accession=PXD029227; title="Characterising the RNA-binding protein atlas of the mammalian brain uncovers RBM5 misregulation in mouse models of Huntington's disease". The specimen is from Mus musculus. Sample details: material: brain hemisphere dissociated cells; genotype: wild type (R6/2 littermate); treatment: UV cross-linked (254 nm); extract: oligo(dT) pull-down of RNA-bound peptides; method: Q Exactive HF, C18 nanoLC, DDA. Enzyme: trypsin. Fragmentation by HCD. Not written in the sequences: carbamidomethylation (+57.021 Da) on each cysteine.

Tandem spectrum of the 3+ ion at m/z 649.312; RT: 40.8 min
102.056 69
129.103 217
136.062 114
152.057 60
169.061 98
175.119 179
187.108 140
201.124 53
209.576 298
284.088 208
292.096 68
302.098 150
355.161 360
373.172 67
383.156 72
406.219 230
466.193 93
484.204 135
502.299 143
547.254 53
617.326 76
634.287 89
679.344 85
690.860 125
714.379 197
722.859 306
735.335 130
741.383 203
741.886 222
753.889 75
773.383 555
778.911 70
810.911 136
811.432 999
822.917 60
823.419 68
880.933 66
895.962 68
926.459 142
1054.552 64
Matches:
1. EGDVTSGM[Oxidation]VKDPPDVLDR: 99%
Chemical formula: C80H132N22O32S
Calculated monoisotopic mass: 1944.9099 Da
Explained intensity: 70%
Backbone bonds with an ion: 11 of 17
Protein: Zinc finger RNA-binding protein (Zfr, O88532)
Protein positions: 879-896
Neutral mass: 1944.914 Da
Order not fixed by the main ion series: E1-D3, G7-V9, V15-D17
What each peak is:
ion	m/z
y7+	811.432
y14++	773.383
y13++	722.859
y7++	406.219
y14-CH4SO++ iso1	741.886
b3-H2O+	284.088
y14-CH4SO++	741.383
y6+	714.379
y1+	175.119
b3+	302.098
y4+	502.299
y8+	926.459
b5-H2O+	484.204
y13-CH4SO++	690.860
b2-H2O+	169.061
y12++	679.344
y5+	617.326
b4-H2O+	383.156
a1+	102.056
y15++ iso1	823.419
int SGM[Oxidation]	292.096
int GDVT	373.172
y9+	1054.552
y15++	822.917
int VT	201.124